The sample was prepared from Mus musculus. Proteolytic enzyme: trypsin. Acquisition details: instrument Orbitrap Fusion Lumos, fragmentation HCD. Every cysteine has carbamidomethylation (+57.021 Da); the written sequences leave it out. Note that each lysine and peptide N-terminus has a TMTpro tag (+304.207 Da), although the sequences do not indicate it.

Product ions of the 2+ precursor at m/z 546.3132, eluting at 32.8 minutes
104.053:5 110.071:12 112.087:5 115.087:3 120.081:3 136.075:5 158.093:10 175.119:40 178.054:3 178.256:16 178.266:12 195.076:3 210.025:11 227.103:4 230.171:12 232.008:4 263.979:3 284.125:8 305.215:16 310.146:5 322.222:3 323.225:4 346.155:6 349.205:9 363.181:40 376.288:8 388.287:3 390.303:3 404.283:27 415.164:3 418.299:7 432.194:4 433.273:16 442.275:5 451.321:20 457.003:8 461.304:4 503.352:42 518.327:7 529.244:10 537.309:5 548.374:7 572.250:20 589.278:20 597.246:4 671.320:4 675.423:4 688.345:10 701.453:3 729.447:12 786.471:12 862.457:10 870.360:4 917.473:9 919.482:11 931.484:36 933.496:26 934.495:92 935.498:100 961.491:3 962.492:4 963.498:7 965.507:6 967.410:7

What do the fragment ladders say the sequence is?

With m/z 546.3132 and charge 2+, the precursor has a neutral mass of 1090.612 Da.

From the C-terminus, the y series, with water plus one proton (19.018) as its origin:
y1 175.119: +156.101 = R
y3 363.181: +188.062 = a gap consistent with G + M, or S + T
y5 589.278: +226.097 = a gap consistent with E + P
y6 688.345: +99.067 = V
Step from the last y ion to MH+: 403.27 = V with the terminal +304.21

b ladder as read from the N-terminus, with a proton (1.007) as the base:
b1 404.283: +403.276 = V with the terminal +304.21
b2 503.352: +99.069 = V
b4 729.447: +226.095 = a gap consistent with E + P
b5 786.471: +57.024 = G
The last b ion falls 287.14 short of MH+ minus water, which corresponds to a gap consistent with M + R, or T + W

The complement of y 175.119 lies 131.04 from b 786.471: M

Reading, N- to C-terminus: VV<gap 226.095>GMR (unresolved stretches are given as masses).

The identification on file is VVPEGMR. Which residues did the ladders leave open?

The gap of 226.095 is PE, calculated 226.095.
Peptide mass: 1090.613 Da (calculated).

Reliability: 98%
What each peak is:
immonium M	104.053
immonium R-NH3	112.087
y1-NH3	158.093
y1	175.119
internal PEG	284.125
tag ion	305.215
y3-NH3	346.155
y3	363.181
a1	376.288
b1	404.283
internal PEGM	415.164
b2	503.352
precursor-H2O(2+)	537.309
y5-NH3	572.250
y5	589.278
y6-NH3	671.320
y6	688.345
a4	701.453
b4	729.447
b5	786.471